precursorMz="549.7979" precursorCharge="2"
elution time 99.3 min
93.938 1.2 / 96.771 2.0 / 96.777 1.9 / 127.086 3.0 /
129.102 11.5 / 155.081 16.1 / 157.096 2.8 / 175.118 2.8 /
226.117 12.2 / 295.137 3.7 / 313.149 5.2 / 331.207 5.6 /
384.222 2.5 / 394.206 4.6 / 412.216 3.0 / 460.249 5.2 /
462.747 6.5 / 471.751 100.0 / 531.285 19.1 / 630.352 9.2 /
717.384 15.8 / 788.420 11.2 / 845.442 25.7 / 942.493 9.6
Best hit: GVPGASVAEGVR (high, 99%)
Modifications: none | Formula: C46H79N15O16 | Calculated monoisotopic mass: 1097.5829 Da | Precursor mass error: -1.5 ppm | Cleavages seen: 9 of 11
Matched peaks: 175.118 -> y1 | 331.207 -> y3 | 460.249 -> y4 | 531.285 -> y5 | 630.352 -> y6 | 717.384 -> y7 | 788.420 -> y8 | 845.442 -> y9 | 942.493 -> y10 | 471.751 -> y10²⁺ | 157.096 -> b2 | 462.747 -> y10-H2O²⁺ | 129.102 -> a2 | 127.086 -> internal PG-CO | 155.081 -> internal PG | 226.117 -> internal PGA | 313.149 -> internal PGAS | 412.216 -> internal PGASV

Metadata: The sample: organism: Synechococcus; treatment: cyanophage infection. Protease: trypsin. Recorded with HCD fragmentation (instrument: Q Exactive).